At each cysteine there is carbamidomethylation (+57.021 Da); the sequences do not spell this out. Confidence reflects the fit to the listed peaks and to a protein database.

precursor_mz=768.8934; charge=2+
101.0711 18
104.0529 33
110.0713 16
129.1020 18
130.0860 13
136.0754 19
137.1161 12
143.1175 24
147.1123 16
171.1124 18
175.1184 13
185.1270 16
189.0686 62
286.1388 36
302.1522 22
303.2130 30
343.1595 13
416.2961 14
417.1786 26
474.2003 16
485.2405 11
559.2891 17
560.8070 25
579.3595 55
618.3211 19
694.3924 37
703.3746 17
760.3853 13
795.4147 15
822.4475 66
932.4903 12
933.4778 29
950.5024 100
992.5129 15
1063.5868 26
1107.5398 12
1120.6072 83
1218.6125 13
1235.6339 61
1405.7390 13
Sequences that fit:
#1 MGLDGLQQDYIRK | 99%
Molecular formula: C66H109N19O21S; Intensity explained: 88%; Backbone bonds with an ion: 12 of 12; Source protein: Calcium-transporting ATPase type 2C member 1 (ATP2C1, P98194); Location: 437-449; Organism: Homo sapiens; Measured neutral mass: 1535.772 Da
Marked peaks: 147.11: y1 | 303.21: y2 | 416.30: y3 | 579.36: y4 | 694.39: y5 | 822.45: y6 | 950.50: y7 | 1063.59: y8 | 1120.61: y9 | 560.81: y9++ | 1235.63: y10 | 618.32: y10++ | 1405.74: y12 | 703.37: y12++ | 189.07: b2 | 302.15: b3 | 417.18: b4 | 474.20: b5 | 129.10: y1-H2O | 130.09: y1-NH3 | 932.49: y7-H2O | 933.48: y7-NH3 | 1218.61: y10-NH3 | 760.39: prec-NH3++ | 143.12: int. GL-CO | 171.11: int. GL | 286.14: int. GLD | 343.16: int. GLDG | 101.07: imm. Q | 104.05: imm. M | 136.08: imm. Y

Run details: The sample was taken from Homo sapiens. The sample: strain: HEK293; material: cells; extract: total proteome; method: SILAC labelling; fraction: 07. Protease: trypsin. Fragmentation type: HCD.